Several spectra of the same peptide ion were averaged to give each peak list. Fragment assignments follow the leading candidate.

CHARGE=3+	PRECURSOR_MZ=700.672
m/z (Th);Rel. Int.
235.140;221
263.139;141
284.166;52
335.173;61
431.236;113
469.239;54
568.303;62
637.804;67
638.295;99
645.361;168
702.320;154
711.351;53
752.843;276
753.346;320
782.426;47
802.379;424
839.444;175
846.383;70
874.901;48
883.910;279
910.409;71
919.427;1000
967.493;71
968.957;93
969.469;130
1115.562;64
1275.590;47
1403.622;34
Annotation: a2 235.140, b2 263.139, y2 284.166, y3 431.236, y10^2 637.804, y10^2 M+1 638.295, y5 645.361, y11^2 702.320, y12^2 752.843, y12^2 M+1 753.346, y6 782.426, y13^2 802.379, y7 839.444, y14-18^2 874.901, y14^2 883.910, y15-18^2 910.409, y15^2 919.427, y8 967.493, y16^2 968.957, y16^2 M+1 969.469, y11 1403.622
Best match: YVAYVTEC(+57.02)FQGHTLFHK - secure, 99%
Molecular formula: C98H138N24O26S | Explained intensity: 91% | Bond coverage: 13 of 16 | Order not shown by the fragments: C8-F9, T13-L14, H16-K17

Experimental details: Sampled organism(s): Zea mays. Fragmented using CID.